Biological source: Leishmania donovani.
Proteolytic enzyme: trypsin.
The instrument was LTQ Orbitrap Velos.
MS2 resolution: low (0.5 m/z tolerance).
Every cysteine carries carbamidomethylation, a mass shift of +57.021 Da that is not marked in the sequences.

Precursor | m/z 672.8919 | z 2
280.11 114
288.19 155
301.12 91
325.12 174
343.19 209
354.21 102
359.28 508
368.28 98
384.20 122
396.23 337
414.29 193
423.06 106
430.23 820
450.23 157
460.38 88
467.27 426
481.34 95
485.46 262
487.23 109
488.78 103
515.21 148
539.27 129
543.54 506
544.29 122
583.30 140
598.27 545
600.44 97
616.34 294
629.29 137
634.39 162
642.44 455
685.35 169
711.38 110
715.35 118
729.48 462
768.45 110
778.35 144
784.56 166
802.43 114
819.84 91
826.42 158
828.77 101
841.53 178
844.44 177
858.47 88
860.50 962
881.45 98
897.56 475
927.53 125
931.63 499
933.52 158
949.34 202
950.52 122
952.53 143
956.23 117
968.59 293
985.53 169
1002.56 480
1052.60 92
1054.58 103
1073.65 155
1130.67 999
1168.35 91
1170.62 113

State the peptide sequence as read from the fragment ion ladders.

The neutral mass calculated from the precursor m/z 672.8919 and charge 2+ is 1343.769 Da.

y series | from C-terminus | start H2O + H+ (19.018):
y2 288.19: +269.17 = tentatively L/I + R, order unknown
y3 359.28: +71.09 = A
y4 430.23: +70.95 = A
y5 543.54: +113.31 = L/I
y6 642.44: +98.90 = V
y7 729.48: +87.04 = S
y8 860.50: +131.02 = M
y9 931.63: +71.13 = A
y10 1002.56: +70.93 = A
y11 1073.65: +71.09 = A
y12 1130.67: +57.02 = G
From the last y ion up to MH+: 214.11 = tentatively D + V, or L/I + T, order unknown

b-ion ladder, read starting at the N-terminus, from a single proton (1.007):
b 343.19: +342.18 = tentatively R + W, order unknown
b 414.29: +71.10 = A
b 616.34: +202.05 = tentatively A + M, or D + S, or T + T, order unknown
b 802.43: +186.09 = tentatively W, or A + D, or E + G, or S + V, order unknown
b 1170.62: +368.19 = a gap (residues unknown)
From the last b ion to the whole peptide (MH+, less water): 156.15 = R

The complement of y 288.19 lies 113.03 from b 1170.62: L/I

Combined: [214.11]GAAAMSVLAALR. These steps give only the mass of each gap. L = Leu or Ile.

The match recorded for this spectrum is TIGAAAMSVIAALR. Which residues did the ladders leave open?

TI accounts for the 214.11 gap (calc. 214.132).
Peptide mass: 1343.760 Da (calculated).

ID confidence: 99%
Identified fragments: [(1130.67, "y12"), (860.50, "y8"), (430.23, "y4"), (598.27, "b7-H2O"), (359.28, "y3"), (543.54, "y5"), (931.63, "y9"), (1002.56, "y10"), (897.56, "b10-H2O"), (729.48, "y7"), (642.44, "y6"), (467.27, "b6-H2O"), (396.23, "b5-H2O"), (616.34, "b7"), (968.59, "b11-H2O"), (343.19, "b4"), (414.29, "b5"), (325.12, "b4-H2O"), (985.53, "y10-NH3"), (685.35, "b8-H2O"), (1073.65, "y11"), (288.19, "y2"), (802.43, "b9"), (1170.62, "b13")]